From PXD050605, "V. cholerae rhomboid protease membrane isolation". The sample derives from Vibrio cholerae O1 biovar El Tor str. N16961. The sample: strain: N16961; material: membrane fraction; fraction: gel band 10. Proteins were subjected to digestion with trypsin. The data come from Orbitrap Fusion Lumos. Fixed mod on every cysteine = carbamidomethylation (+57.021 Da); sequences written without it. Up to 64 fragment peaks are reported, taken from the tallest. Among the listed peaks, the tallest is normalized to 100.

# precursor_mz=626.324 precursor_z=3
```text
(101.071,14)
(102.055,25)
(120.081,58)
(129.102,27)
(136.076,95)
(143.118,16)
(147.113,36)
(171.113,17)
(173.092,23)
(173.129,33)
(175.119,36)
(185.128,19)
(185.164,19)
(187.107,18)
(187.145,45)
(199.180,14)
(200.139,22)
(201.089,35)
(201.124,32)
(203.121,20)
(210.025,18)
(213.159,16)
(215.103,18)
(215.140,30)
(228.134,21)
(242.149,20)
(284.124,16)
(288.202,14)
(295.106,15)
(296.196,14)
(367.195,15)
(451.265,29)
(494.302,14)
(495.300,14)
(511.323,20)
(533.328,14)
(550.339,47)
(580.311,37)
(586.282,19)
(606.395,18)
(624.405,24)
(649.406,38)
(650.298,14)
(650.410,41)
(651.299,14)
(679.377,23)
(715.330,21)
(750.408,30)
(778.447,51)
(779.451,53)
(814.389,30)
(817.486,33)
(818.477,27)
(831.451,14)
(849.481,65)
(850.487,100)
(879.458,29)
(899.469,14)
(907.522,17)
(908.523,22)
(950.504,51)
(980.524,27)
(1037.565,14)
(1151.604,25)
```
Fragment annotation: 147.11 y(1) | 367.20 y(3) | 580.31 y(6) | 679.38 y(7) | 750.41 y(8) | 879.46 y(9) | 950.50 y(10) | 586.28 b(6) | 715.33 b(7) | 814.39 b(8) | 129.10 y(1)-18 | 242.15 AVA internal | 102.06 imm. E | 136.08 imm. Y
Putative peptide: SNAEALEVIAEAVAAAGYK (confidence 99%)
Modifications: none | Calculated mass: 1875.9578 Da | Backbone bonds with an ion: 10 of 18 | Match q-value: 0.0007 | Species: Vibrio cholerae | Neutral mass: 1875.950 Da | Residues the ladder does not order: S1-L6, G17-Y18
Probable co-eluting peptide: QVIGILVDSVAEVVYLR (3+, m/z 625.03): 175.12 y(1) | 228.13 b(2) | 288.20 y(2) | 451.27 y(3) | 511.32 b(5) | 550.34 y(4) | 624.41 b(6) | 649.41 y(5) | 778.45 y(6) | 849.48 y(7)